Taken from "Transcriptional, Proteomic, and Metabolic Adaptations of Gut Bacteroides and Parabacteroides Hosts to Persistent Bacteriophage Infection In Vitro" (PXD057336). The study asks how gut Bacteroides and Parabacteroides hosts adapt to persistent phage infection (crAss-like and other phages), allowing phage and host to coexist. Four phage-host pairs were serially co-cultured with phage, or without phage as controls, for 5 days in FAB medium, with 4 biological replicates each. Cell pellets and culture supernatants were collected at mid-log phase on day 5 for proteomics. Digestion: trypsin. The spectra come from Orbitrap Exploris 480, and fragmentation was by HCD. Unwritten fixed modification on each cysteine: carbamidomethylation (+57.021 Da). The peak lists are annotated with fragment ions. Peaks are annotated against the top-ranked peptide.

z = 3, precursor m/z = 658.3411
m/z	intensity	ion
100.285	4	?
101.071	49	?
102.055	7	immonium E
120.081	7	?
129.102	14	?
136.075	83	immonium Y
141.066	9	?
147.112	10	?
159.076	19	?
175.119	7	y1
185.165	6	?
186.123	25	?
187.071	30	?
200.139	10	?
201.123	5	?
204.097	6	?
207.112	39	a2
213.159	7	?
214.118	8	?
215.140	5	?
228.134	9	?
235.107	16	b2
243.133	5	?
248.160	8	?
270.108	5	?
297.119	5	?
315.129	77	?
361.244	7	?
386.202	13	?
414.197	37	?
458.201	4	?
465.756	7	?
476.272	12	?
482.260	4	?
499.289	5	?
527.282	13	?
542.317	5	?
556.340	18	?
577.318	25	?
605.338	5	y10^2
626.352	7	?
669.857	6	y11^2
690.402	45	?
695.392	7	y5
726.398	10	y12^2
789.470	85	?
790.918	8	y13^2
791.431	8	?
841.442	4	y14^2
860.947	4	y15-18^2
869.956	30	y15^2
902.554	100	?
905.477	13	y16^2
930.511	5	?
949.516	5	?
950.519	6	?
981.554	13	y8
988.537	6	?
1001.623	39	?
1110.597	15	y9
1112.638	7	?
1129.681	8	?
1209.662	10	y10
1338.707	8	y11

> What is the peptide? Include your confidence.
#1 YAGTELEVEGTKYLIMR [0.99]
Probable co-eluting peptide: GEQVIVLTDLTK/2 at m/z 658.38, with y1 at 147.112; b2 at 187.071; y2 at 248.160; b3 at 315.129; y3 at 361.244; b4 at 414.197; y4 at 476.272; b5 at 527.282; y5 at 577.318; b6 at 626.352; y6 at 690.402; y7 at 789.470; y8 at 902.554; y9 at 1001.623; y10 at 1129.681